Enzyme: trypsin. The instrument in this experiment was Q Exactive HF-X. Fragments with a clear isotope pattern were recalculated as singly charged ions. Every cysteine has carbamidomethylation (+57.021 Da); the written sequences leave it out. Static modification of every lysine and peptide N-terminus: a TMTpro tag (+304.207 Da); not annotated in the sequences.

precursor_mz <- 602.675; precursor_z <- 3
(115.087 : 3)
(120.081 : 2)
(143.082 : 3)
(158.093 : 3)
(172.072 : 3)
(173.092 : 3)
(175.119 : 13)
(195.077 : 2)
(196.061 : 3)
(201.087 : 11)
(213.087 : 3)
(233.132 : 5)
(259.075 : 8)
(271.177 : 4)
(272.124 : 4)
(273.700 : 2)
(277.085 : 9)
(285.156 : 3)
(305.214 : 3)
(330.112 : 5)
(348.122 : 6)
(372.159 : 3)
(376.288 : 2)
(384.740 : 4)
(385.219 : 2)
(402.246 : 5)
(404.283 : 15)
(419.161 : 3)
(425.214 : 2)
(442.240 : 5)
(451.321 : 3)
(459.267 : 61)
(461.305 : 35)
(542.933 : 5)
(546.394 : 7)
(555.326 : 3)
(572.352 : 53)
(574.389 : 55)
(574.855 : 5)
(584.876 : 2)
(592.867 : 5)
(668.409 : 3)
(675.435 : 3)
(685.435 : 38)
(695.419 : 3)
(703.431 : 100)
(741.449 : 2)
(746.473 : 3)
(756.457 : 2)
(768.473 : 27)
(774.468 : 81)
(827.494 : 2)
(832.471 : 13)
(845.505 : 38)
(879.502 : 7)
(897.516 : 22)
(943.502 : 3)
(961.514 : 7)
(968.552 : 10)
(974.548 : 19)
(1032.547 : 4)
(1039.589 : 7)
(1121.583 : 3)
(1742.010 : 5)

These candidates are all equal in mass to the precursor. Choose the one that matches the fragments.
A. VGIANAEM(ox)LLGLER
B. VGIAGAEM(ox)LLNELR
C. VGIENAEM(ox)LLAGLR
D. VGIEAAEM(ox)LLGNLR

Answer: D

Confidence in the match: confident
Ions assigned:
m/z 115.087: int. AA-CO
m/z 143.082: int. AA
m/z 158.093: y1-NH3
m/z 172.072: int. GN
m/z 173.092: int. EA-CO
m/z 175.119: y1
m/z 201.087: int. EA
m/z 259.075: int. EM(ox)-H2O
m/z 271.177: y2-NH3
m/z 272.124: int. EAA
m/z 277.085: int. EM(ox)
m/z 285.156: int. LGN
m/z 305.214: intact tag
m/z 330.112: int. AEM(ox)-H2O
m/z 348.122: int. AEM(ox)
m/z 376.288: a1
m/z 385.219: y3-NH3
m/z 402.246: y3
m/z 404.283: b1
m/z 419.161: int. AAEM(ox)
m/z 442.240: y4-NH3
m/z 459.267: y4
m/z 461.305: b2
m/z 546.394: a3
m/z 555.326: y5-NH3
m/z 572.352: y5
m/z 574.389: b3
m/z 668.409: y6-NH3
m/z 675.435: a4
m/z 685.435: y6
m/z 703.431: b4
m/z 746.473: a5
m/z 756.457: b5-H2O
m/z 768.473: y7-CH4SO
m/z 774.468: b5
m/z 827.494: b6-H2O
m/z 832.471: y7
m/z 845.505: b6
m/z 897.516: y8-CH4SO
m/z 943.502: y8-H2O
m/z 961.514: y8
m/z 968.552: y9-CH4SO
m/z 974.548: b7
m/z 1032.547: y9
m/z 1039.589: y10-CH4SO
m/z 1121.583: b8